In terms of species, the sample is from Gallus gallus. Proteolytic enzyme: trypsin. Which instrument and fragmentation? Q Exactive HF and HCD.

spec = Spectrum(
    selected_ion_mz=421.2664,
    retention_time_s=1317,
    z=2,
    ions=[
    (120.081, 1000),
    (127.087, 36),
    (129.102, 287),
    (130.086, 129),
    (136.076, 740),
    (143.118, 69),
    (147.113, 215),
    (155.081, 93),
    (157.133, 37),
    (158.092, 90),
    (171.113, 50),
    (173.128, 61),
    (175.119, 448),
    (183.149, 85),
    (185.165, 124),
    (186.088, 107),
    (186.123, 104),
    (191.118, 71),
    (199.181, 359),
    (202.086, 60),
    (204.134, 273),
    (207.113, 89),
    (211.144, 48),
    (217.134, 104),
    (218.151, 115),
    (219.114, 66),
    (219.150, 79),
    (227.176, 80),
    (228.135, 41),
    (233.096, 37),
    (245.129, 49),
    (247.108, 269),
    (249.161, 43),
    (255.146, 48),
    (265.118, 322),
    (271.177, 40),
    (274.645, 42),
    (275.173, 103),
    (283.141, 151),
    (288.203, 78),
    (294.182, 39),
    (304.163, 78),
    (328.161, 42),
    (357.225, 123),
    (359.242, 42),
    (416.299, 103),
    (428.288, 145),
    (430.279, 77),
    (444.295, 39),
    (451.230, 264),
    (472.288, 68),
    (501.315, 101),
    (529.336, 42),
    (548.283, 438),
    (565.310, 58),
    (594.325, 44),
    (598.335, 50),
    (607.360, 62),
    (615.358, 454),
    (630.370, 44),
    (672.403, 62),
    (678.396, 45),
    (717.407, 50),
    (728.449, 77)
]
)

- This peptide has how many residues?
  The peptide is 8 residues long.

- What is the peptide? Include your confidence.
  LLNAAAIR
Probability: 99%

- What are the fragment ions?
  y1-NH3 158.092 | y1 175.119 | a2 199.181 | b2 227.176 | y2-NH3 271.177 | y2 288.203 | internal NAAA 328.161 | y3 359.242 | y4 430.279 | y5 501.315 | y6-NH3 598.335 | y6 615.358 | y7 728.449

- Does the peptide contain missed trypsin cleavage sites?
  None were missed.

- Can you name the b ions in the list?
  b2.